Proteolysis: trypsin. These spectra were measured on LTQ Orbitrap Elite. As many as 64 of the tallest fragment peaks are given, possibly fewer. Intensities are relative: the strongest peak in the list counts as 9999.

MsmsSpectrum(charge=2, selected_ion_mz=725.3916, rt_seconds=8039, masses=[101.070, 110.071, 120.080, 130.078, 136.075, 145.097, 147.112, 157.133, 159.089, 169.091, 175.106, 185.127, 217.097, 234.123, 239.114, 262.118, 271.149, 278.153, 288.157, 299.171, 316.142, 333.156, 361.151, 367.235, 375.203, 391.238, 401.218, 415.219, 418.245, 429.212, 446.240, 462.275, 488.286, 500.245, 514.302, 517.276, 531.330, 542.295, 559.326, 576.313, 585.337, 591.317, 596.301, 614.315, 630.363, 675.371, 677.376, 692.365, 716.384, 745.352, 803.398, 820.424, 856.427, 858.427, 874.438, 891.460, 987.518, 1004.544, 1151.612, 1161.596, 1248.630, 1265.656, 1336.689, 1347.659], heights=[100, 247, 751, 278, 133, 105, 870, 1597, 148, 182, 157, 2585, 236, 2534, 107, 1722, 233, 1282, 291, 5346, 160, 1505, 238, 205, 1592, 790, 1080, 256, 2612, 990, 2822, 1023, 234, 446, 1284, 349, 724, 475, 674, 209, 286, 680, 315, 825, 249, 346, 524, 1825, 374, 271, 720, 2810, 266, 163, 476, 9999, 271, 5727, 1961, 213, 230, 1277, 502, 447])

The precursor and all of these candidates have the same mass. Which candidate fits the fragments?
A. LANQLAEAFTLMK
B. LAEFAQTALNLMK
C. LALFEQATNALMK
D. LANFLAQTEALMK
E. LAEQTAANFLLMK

Option: D; peptide: LANFLAQTEALMK.

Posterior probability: 0.99
Peak assignments:
- immonium Q, 101.07
- immonium F, 120.08
- y1, 147.11
- a2, 157.13
- b2, 185.13
- NF-28 internal, 234.12
- NF internal, 262.12
- y2, 278.15
- b3, 299.17
- ANF internal, 333.16
- NFL internal, 375.20
- y3, 391.24
- TEAL internal, 415.22
- a4, 418.25
- b4-17, 429.21
- b4, 446.24
- y4, 462.28
- a5, 531.33
- b5-17, 542.30
- b5, 559.33
- y10^2+, 576.31
- y5, 591.32
- b6, 630.36
- y6, 692.37
- prec-18^2+, 716.38
- y7-17, 803.40
- y7, 820.42
- y8-17, 874.44
- y8, 891.46
- y9-17, 987.52
- y9, 1004.54
- y10, 1151.61
- y11-17, 1248.63
- y11, 1265.66
- y12, 1336.69